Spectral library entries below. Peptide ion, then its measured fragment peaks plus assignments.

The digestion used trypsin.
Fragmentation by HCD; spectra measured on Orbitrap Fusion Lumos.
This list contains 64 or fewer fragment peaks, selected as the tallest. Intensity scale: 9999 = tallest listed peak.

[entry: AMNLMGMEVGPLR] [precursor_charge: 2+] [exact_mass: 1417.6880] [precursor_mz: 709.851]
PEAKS
98.097; 972 / 115.088; 674 / 120.081; 2147 / 126.092; 1324 / 127.087; 806 / 128.108; 2739 / 129.103; 1041 / 133.116; 935 / 134.119; 1255 / 136.076; 2234
143.100; 2210 / 144.103; 9999 / 147.113; 711 / 152.130; 889 / 164.158; 1915 / 165.161; 3091 / 169.126; 1070 / 173.453; 921 / 175.091; 1035 "a2" / 175.119; 1113 "y1"
178.129; 686 / 191.177; 611 / 193.156; 980 / 194.159; 1095 / 199.181; 601 / 200.140; 1131 / 228.135; 579 / 231.126; 679 / 232.130; 740 / 237.165; 558
317.129; 2380 "b3" / 402.218; 598 "a4" / 422.272; 619 / 423.275; 963 / 424.278; 1028 / 430.213; 740 "b4" / 442.279; 1226 "y4" / 479.265; 945 / 541.347; 717 "y5" / 670.390; 633 "y6"
744.473; 732 / 745.476; 959 / 746.482; 1198 / 747.484; 1521 / 748.487; 2333 / 801.430; 666 "y7" / 858.451; 3747 "y8" / 875.543; 556 / 876.546; 776 / 877.550; 1222
878.552; 1684 / 879.556; 1874 / 880.559; 2788 / 881.562; 3008 / 925.600; 572 / 926.601; 843 / 927.603; 895 / 928.606; 1042 / 929.611; 1209 / 989.491; 2580 "y9"
1054.677; 715 / 1055.682; 812 / 1056.684; 1071 / 1057.688; 1196
Conf.: confident